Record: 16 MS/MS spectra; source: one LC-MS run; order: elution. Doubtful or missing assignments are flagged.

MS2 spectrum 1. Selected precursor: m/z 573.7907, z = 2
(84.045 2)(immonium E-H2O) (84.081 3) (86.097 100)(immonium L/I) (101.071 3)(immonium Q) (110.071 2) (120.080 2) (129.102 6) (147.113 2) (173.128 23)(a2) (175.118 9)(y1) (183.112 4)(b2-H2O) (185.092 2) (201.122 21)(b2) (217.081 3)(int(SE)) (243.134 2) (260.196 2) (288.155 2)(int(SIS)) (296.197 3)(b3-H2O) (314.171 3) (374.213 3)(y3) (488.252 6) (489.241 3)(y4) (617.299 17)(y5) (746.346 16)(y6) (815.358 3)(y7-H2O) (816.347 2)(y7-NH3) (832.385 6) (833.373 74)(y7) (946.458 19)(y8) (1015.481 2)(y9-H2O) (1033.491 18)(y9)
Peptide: LSISEQN[Deamidated]AQR
Est. probability: 55%
Next best: LSISEQ[Deamidated]NAQR 40%

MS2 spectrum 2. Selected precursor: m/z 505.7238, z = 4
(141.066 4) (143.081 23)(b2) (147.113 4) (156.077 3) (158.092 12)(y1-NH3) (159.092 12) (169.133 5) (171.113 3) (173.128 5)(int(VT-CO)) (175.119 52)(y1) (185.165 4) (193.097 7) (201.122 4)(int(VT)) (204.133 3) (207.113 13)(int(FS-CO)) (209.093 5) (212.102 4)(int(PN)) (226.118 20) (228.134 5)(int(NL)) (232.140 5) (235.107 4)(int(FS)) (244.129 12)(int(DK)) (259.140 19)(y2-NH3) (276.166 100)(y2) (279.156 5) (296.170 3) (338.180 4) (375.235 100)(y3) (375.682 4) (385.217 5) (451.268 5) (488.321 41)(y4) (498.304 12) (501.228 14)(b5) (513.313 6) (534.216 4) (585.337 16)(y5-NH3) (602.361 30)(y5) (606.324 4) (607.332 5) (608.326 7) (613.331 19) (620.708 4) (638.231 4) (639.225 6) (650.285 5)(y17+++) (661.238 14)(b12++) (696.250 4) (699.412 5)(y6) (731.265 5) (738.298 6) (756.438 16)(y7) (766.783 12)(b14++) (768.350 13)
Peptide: AADKDTC[Carbamidomethyl]FSTEGPNLVTR plus a calcium ion in place of two protons (+37.947 Da), site not determined
Est. probability: 90%

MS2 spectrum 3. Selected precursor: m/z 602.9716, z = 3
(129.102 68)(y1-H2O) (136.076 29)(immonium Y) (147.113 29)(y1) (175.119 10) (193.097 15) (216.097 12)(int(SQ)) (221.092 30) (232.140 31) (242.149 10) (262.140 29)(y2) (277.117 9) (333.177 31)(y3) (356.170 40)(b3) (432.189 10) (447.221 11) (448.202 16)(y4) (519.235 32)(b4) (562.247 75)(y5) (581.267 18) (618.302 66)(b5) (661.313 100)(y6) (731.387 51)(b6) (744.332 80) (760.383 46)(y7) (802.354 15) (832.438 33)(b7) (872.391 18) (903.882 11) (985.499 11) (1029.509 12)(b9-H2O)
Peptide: FAHYVITSQVVNN[Deamidated]ADK
Est. probability: 60%
Next best: FAHYVITSQVVN[Deamidated]NADK 40%

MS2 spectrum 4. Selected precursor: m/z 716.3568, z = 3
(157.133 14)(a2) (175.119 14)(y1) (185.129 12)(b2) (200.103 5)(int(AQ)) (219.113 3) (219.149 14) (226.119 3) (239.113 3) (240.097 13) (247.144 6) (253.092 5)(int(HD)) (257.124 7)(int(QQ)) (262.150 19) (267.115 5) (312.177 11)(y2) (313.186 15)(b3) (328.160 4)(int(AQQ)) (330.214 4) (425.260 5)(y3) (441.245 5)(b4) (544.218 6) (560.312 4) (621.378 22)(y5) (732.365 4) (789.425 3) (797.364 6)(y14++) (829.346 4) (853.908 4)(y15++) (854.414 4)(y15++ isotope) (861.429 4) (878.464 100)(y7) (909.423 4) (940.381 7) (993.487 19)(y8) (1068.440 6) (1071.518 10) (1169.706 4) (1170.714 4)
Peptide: LAQQLGDGSFHDPC[Carbamidomethyl]PVIHR
Est. probability: 90%
Chemical formula: C93H143N29O28S
Mass error: +5.0 ppm
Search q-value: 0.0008

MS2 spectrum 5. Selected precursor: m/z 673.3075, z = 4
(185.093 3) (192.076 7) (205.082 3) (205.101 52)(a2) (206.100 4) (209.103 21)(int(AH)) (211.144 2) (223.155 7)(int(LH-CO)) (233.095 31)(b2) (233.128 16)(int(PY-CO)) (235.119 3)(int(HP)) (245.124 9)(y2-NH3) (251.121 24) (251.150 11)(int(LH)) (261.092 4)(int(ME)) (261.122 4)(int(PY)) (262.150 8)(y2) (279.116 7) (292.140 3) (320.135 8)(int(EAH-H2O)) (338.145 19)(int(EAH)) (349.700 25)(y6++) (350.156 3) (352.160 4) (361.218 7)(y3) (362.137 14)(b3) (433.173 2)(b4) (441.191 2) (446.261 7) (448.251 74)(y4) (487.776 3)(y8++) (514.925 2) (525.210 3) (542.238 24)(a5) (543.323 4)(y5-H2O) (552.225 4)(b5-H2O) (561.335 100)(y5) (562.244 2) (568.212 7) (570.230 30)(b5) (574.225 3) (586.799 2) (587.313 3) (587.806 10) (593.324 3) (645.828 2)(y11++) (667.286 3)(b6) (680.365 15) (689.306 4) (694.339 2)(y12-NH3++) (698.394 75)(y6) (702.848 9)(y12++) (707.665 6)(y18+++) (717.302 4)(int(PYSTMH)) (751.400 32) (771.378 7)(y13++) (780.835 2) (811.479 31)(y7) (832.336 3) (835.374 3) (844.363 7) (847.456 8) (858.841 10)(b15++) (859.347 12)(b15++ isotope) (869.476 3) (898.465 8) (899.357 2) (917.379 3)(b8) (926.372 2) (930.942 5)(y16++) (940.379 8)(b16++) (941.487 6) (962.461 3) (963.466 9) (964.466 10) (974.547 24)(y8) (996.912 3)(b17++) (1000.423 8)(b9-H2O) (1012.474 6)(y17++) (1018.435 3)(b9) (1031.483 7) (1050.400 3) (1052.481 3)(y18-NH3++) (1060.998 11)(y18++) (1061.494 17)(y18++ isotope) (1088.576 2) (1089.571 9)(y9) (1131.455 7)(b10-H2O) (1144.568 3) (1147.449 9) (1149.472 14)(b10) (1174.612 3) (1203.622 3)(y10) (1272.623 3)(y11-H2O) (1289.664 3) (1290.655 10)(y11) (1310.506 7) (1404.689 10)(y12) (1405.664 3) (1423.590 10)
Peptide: TMEAHPYSTMHNSNN[Deamidated]YLHLSVSR
Est. probability: 85%
Next best: TMEAHPYSTMHNSN[Deamidated]NYLHLSVSR 10%
Chemical formula: C114H172N34O38S2
Mass error: -0.2 ppm
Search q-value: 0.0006

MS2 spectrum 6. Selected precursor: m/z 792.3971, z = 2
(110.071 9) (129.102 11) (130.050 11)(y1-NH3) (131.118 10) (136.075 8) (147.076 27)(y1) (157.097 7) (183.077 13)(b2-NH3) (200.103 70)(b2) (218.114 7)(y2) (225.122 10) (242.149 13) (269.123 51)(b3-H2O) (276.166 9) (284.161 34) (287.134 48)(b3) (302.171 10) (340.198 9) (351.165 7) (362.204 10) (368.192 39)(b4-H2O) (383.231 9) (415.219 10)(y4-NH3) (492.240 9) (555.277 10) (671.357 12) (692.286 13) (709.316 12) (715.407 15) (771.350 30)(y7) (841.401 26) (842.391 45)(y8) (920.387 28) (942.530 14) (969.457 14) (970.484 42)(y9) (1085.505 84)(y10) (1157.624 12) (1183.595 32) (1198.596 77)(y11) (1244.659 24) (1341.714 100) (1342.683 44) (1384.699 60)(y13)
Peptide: AQSVIDKASETLTAQ plus a sodium ion in place of a proton (+21.982 Da), site not determined
Est. probability: 90%

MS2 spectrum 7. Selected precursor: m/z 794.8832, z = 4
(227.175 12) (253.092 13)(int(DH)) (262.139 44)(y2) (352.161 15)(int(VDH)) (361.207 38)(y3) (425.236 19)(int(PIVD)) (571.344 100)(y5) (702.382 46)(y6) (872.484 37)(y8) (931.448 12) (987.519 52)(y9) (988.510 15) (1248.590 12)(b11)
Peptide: VLVDHFGYTTDGKHEQDM[Oxidation]VN[Deamidated]GIMPIVDK via the M+1 peak
Est. probability: 90%
Chemical formula: C139H215N35O46S2

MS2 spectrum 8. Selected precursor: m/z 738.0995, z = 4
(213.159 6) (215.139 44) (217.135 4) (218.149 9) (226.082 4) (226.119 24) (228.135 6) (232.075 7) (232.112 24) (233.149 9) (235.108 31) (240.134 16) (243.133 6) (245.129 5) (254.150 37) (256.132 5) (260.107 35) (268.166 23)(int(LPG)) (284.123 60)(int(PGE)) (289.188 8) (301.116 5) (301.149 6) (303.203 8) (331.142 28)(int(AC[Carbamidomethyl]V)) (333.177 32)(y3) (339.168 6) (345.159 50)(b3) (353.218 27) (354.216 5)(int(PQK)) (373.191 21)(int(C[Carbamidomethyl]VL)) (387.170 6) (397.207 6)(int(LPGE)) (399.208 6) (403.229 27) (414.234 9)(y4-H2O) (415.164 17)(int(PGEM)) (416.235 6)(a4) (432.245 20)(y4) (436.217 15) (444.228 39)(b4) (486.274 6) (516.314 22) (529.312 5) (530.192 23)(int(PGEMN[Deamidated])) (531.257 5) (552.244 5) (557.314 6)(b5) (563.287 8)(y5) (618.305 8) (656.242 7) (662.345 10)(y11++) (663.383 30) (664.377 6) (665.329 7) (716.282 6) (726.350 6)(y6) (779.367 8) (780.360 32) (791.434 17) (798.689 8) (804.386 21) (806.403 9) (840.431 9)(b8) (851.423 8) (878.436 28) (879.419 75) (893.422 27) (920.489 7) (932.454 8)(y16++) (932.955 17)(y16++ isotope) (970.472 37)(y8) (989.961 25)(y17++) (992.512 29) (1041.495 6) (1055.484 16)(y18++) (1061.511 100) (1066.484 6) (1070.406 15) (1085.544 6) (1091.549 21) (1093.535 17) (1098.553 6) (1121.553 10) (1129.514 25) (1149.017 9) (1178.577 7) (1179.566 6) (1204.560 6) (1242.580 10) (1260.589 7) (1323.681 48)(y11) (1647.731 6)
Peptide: LAC[Carbamidomethyl]VLPGEMN[Deamidated]GMQSHPQKPFYMVGEK
Est. probability: 90%
Next best: LAC[Carbamidomethyl]VLPGEMNGMQ[Deamidated]SHPQKPFYMVGEK 5%
Chemical formula: C129H201N33O38S4
Mass error: -0.1 ppm

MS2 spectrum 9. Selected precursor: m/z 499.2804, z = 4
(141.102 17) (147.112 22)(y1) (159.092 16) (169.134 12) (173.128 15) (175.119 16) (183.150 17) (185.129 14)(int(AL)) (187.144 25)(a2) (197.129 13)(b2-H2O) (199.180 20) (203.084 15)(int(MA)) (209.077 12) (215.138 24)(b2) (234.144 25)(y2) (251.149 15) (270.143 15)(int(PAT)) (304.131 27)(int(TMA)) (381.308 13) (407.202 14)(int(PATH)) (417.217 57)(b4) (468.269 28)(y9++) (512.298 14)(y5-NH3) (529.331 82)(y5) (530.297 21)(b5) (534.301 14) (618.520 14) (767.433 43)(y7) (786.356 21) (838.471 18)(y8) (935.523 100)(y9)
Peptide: ITMALLESSLPATHPVVSK
Est. probability: 99%
Chemical formula: C89H152N22O27S
Mass error: +0.3 ppm
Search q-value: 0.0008

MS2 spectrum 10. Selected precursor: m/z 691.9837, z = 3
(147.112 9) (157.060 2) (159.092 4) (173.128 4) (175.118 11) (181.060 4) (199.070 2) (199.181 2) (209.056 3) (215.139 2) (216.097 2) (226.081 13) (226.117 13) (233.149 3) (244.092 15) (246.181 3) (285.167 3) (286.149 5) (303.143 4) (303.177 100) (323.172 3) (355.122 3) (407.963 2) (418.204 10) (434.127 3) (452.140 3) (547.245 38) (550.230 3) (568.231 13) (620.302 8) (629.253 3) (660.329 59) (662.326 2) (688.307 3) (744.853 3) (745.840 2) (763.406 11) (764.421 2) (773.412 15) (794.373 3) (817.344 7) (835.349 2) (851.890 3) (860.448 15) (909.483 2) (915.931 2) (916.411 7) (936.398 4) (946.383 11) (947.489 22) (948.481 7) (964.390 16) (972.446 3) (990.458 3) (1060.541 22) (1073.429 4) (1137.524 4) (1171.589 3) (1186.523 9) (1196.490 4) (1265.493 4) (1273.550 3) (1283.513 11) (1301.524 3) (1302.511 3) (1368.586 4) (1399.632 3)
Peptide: no peptide assigned

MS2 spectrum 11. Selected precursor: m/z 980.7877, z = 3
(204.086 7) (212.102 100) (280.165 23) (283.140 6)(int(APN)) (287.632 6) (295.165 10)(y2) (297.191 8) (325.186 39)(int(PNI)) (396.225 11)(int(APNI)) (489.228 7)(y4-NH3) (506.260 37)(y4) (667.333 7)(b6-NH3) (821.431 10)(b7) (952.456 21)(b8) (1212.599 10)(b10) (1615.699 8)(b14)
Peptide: NTQNLLHMPYGC[Carbamidomethyl]GEQNM[Oxidation]VLFAPNIY
Est. probability: 90%
Chemical formula: C129H194N34O39S3
Mass error: +0.3 ppm
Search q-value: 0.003

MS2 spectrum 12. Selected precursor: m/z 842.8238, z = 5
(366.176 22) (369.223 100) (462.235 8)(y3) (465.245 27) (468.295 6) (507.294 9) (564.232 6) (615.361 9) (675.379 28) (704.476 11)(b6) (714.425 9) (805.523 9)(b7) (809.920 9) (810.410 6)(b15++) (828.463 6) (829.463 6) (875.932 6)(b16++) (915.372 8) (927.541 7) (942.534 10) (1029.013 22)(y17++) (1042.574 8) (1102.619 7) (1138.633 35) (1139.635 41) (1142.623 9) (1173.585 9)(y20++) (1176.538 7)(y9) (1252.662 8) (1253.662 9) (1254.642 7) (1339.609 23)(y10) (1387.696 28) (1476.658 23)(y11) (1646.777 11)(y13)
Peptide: LKHLIVTPAGC[Carbamidomethyl]GEQN[Deamidated]MIGMTPTVIAVHYLDQTEQWEK via the M+1 peak
Est. probability: 70%
Next best: LKHLIVTPAGC[Carbamidomethyl]GEQ[Deamidated]NMIGMTPTVIAVHYLDQTEQWEK via the M+1 peak 15%; LKHLIVTPAGC[Carbamidomethyl]GEQNMIGMTPTVIAVHYLDQTEQWEK via the M+2 peak 5%

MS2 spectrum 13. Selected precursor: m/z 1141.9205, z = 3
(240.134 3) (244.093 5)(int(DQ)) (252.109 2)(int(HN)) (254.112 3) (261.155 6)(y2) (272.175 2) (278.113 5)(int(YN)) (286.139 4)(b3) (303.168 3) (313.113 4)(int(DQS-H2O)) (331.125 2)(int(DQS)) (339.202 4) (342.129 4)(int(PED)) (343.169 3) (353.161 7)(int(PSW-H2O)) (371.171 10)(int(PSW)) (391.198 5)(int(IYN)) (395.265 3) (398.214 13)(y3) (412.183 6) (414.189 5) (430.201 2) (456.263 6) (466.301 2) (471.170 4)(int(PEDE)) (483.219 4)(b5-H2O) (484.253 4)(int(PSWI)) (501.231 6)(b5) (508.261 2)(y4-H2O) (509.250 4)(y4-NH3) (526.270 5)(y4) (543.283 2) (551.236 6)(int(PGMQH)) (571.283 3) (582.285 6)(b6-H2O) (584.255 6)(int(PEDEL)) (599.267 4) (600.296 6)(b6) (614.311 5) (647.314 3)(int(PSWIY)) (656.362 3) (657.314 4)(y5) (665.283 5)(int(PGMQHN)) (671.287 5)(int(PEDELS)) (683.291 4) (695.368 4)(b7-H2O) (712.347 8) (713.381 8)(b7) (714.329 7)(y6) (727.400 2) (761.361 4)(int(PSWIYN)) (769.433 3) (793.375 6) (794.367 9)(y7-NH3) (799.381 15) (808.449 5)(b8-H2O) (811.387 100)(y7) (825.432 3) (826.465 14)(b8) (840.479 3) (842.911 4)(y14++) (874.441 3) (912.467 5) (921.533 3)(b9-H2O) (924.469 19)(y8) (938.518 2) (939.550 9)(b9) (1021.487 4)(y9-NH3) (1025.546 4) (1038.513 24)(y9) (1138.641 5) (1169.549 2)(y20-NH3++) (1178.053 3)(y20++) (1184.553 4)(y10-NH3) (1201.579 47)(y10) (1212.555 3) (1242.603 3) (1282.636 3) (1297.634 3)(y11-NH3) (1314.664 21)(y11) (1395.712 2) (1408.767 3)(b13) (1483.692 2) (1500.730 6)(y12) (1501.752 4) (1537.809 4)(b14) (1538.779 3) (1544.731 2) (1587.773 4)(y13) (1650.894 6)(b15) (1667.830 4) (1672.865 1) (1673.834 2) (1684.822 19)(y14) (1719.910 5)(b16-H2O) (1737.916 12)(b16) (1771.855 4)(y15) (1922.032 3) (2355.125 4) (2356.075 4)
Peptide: AVDQSVLLLKPEDELSPSWIYNLPGMQHNK via the M+2 peak
Est. probability: 99%
Chemical formula: C154H241N39O47S
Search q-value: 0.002

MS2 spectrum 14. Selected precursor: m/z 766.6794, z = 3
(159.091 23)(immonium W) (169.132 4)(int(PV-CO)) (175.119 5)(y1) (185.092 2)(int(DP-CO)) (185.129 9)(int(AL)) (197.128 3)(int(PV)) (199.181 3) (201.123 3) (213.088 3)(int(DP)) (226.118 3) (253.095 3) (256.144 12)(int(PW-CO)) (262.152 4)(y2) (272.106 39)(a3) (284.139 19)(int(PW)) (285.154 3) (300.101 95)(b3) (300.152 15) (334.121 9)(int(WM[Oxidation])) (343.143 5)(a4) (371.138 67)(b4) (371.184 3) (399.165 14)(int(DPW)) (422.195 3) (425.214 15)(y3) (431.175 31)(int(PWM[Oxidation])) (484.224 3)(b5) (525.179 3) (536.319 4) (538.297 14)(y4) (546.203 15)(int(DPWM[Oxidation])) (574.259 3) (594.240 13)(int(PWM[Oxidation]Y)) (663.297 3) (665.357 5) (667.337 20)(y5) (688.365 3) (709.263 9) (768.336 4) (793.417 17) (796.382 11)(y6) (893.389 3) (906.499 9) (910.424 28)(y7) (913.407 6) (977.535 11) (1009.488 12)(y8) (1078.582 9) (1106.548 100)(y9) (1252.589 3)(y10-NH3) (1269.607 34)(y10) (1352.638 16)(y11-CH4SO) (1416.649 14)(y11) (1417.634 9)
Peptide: C[Pyro-carbamidomethyl]GVALDPWM[Oxidation]YPVNEELYSR
Est. probability: 65%
Next best: C[Pyro-carbamidomethyl]GVALDPW[Oxidation]MYPVNEELYSR 5%

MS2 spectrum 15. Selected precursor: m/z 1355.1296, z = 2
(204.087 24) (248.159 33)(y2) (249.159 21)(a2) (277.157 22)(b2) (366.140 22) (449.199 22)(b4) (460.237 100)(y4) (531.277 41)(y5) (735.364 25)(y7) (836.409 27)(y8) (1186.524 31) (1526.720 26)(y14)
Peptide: YLGDVDATM[Oxidation]SILDISMMTGFAPDTK via the M+1 peak
Est. probability: 80%
Next best: YLGDVDATMSILDISM[Oxidation]MTGFAPDTK via the M+1 peak 5%

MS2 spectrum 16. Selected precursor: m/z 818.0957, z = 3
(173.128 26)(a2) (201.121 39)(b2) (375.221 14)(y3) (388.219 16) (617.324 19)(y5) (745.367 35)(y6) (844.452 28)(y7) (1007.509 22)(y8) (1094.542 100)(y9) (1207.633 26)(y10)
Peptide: SLSQLFN[Deamidated]GLGNLLSYVQNQVEK
Est. probability: 75%
Next best: SLSQLFNGLGN[Deamidated]LLSYVQNQVEK 10%

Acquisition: Protease used: trypsin. The mass spectrometer used for acquisition was Q Exactive Plus.